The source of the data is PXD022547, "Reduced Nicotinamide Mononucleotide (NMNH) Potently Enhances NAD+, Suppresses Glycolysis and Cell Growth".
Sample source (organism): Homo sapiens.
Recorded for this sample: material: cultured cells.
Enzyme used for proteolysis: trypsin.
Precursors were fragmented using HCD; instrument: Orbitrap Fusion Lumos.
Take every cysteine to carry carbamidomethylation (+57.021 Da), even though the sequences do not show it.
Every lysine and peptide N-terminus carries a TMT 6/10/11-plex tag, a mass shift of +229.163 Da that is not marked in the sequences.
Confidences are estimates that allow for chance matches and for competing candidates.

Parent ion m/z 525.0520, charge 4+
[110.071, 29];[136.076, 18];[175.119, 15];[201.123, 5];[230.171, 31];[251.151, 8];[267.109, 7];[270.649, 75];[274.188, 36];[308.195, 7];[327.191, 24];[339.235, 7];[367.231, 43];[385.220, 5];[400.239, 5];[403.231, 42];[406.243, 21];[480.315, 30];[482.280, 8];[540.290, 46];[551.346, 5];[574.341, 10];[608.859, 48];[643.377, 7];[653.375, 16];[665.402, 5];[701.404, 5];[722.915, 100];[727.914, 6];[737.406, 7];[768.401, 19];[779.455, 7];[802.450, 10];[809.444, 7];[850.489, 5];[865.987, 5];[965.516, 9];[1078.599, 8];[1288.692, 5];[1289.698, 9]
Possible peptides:
- HLYTKDIDIHEVR, 0.99
Chemical formula: C89[13C]8H155N23[15N]2O26 | Calculated monoisotopic mass: 2096.1784 Da | Intensity explained: 92% | Cleavages seen: 11 of 12 | From protein: Heterogeneous nuclear ribonucleoprotein U (HNRNPU, Q00839) | Location: 348-360 | Order not shown by the fragments: T4-K5
Ions assigned:
| m/z | ion |
|---|---|
| 110.071 | immonium H |
| 136.076 | immonium Y |
| 175.119 | y1 |
| 230.171 | intact tag |
| 251.151 | int IH |
| 267.109 | int HE |
| 270.649 | y4++ |
| 274.188 | y2 |
| 327.191 | y5++ |
| 339.235 | a1 |
| 367.231 | b1 |
| 385.220 | y3-H2O |
| 403.231 | y3 |
| 406.243 | b6+++ |
| 480.315 | b2 |
| 482.280 | b8+++ |
| 540.290 | y4 |
| 551.346 | b5++ |
| 574.341 | int TKD |
| 608.859 | b6++ |
| 643.377 | b3 |
| 653.375 | y5 |
| 665.402 | b7++ |
| 701.404 | int KDID |
| 722.915 | b8++ |
| 727.914 | y10++ |
| 737.406 | int YTKD |
| 768.401 | y6 |
| 779.455 | b9++ |
| 809.444 | y11++ |
| 865.987 | y12++ |